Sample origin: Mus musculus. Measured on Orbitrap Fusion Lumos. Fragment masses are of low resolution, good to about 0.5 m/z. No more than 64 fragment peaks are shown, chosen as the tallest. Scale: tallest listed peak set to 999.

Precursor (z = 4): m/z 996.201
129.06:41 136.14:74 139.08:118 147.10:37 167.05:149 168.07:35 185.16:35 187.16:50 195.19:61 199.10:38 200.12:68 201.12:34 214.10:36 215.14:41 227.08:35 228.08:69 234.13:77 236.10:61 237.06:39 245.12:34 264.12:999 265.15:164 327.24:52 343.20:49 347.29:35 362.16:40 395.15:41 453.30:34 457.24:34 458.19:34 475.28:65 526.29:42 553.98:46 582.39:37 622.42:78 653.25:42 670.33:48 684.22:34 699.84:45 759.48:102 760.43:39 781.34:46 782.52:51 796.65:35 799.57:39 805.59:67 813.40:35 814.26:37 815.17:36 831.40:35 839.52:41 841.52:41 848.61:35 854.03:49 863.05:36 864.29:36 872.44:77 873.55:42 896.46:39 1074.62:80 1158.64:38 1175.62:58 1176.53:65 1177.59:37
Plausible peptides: not identified
Precursor neutral mass: 3980.775 Da